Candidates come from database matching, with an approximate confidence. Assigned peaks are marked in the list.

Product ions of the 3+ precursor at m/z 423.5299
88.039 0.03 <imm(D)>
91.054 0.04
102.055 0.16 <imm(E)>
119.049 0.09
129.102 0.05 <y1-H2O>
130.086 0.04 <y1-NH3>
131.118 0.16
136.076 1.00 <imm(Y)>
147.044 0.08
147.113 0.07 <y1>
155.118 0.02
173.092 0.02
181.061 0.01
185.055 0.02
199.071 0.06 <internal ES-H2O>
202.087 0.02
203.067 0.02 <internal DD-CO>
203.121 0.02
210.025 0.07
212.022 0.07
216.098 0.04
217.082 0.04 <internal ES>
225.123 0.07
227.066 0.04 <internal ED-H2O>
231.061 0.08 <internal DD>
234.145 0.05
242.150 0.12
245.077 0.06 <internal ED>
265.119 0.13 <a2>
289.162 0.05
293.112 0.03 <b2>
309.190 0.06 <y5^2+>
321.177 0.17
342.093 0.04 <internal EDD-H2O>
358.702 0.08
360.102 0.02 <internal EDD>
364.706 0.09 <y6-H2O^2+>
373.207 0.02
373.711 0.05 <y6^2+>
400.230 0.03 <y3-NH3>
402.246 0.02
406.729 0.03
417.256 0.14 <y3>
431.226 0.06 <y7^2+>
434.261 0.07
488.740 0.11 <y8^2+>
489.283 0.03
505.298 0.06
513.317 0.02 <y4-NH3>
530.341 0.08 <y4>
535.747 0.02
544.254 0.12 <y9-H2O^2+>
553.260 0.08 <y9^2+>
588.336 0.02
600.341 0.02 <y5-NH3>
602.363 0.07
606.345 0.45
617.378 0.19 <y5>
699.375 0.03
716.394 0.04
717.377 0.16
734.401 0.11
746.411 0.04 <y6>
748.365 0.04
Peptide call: YEDDESLNRK (very strong)
PTMs: none | Calculated mass: 1267.5681 Da | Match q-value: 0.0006 | Protein: Peptide methionine sulfoxide reductase MsrA/MsrB (msrAB, O25011) | Precursor neutral mass: 1267.568 Da | Order not fixed by the main ion series: N8-R9

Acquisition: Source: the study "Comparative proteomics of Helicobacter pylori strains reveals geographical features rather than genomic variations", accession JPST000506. Experimental condition: organism: Helicobacter pylori. Proteins were cut into peptides with trypsin.